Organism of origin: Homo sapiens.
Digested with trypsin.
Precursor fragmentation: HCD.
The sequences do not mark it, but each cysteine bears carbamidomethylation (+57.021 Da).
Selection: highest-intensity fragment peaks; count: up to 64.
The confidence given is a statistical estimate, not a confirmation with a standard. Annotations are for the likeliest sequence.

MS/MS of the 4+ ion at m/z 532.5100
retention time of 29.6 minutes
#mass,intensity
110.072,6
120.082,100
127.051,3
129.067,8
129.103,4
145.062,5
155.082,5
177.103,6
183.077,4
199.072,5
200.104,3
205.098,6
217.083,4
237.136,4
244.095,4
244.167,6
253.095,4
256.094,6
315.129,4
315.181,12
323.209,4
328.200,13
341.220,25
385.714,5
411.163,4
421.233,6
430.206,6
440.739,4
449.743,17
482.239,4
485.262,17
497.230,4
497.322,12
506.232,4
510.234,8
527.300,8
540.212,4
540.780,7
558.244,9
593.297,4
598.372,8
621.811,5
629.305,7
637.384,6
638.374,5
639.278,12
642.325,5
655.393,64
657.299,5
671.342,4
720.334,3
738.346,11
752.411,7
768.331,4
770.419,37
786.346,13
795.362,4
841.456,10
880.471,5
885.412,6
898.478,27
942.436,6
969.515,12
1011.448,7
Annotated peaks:
244.167,y2
341.220,y3
497.322,y4
598.372,y5
655.393,y6
328.200,y6 2+
770.419,y7
385.714,y7 2+
841.456,y8
421.233,y8 2+
898.478,y9
449.743,y9 2+
969.515,y10
485.262,y10 2+
593.297,y12 2+
621.811,y13 2+
671.342,y14 2+
205.098,b2
657.299,b6
786.346,b7
885.412,b8
942.436,b9
129.103,y1-H2O
323.209,y3-H2O
637.384,y6-H2O
752.411,y7-H2O
880.471,y9-H2O
440.739,y9-H2O 2+
540.780,y11-H2O 2+
768.331,b7-H2O
506.232,b10-H2O 2+
177.103,a2
629.305,a6
127.051,int. GS-H2O
129.067,int. AG
145.062,int. GS
199.072,int. TD-H2O
200.104,int. AGA
217.083,int. TD
237.136,int. HV
244.095,int. GAD
253.095,int. DH
315.181,int. GTR
411.163,int. GTDH
430.206,int. DGTR
110.072,imm. H
120.082,imm. F
Suggested sequence: FGTDHVEVGSQ(+0.98)AGADGTRPPK (99%)
Modifications: deamidation on Q11; Chemical formula: C90H139N27O33; Intensity explained: 84%; Backbone bonds with an ion: 14 of 20; Source protein: Oxidoreductase-like domain-containing protein 1 (OXLD1, Q5BKU9); Position in protein: 57-77; Taxon: Homo sapiens; Order taken from the database: F1-G2, T3-V6, S10-Q11, P20-K21